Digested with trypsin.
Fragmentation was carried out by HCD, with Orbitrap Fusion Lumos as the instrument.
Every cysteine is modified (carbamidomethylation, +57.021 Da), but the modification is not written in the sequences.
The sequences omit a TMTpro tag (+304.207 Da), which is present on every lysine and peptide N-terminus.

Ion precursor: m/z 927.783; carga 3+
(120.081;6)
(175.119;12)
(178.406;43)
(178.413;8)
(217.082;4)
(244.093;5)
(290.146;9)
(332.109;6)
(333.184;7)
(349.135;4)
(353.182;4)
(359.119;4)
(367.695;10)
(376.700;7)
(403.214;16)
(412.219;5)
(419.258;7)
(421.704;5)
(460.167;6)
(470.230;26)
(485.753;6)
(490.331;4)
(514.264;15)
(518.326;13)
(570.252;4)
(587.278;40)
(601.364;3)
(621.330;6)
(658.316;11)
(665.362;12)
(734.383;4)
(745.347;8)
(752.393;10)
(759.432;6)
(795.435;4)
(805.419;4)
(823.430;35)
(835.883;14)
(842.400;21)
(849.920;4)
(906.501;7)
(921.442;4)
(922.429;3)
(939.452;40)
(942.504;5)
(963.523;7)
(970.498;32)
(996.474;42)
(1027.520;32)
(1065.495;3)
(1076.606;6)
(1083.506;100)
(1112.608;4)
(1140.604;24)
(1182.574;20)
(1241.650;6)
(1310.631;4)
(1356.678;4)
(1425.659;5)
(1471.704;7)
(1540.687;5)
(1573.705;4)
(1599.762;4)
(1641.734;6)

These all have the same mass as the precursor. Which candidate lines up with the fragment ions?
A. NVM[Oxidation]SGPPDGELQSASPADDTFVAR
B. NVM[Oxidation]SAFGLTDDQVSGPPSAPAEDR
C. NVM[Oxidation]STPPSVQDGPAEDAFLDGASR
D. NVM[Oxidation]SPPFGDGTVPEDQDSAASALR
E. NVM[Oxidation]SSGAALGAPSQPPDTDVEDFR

Answer: B

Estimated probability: 99%
Fragment ions:
m/z 1083.506: y11
m/z 996.474: y10
m/z 587.278: y5
m/z 939.452: y9
m/z 823.430: b5
m/z 970.498: b6
m/z 1027.520: b7
m/z 470.230: y9++
m/z 1140.604: b8
m/z 842.400: y8
m/z 1182.574: y12
m/z 518.326: b2
m/z 175.119: y1
m/z 665.362: b3
m/z 658.316: y6
m/z 752.393: b4
m/z 290.146: y2
m/z 745.347: y7
m/z 419.258: b1
m/z 906.501: b6-CH4SO
m/z 1471.704: b11
m/z 963.523: b7-CH4SO
m/z 1641.734: y16
m/z 1076.606: b8-CH4SO
m/z 332.109: TDD internal
m/z 1241.650: b9
m/z 759.432: b5-CH4SO
m/z 460.167: TDDQ internal
m/z 120.081: imm(F)
m/z 421.704: y8++
m/z 1540.687: y15
m/z 244.093: DQ internal
m/z 1425.659: y14
m/z 942.504: a6
m/z 490.331: a2
m/z 570.252: y5-NH3
m/z 795.435: a5
m/z 1310.631: y13
m/z 1599.762: b12
m/z 1112.608: a8
m/z 359.119: DDQ internal
m/z 805.419: b5-H2O
m/z 353.182: PPSA internal
m/z 1356.678: b10
m/z 734.383: b4-H2O
m/z 217.082: TD internal
m/z 921.442: y9-H2O
m/z 1065.495: y11-H2O
m/z 922.429: y9-NH3
m/z 601.364: b3-CH4SO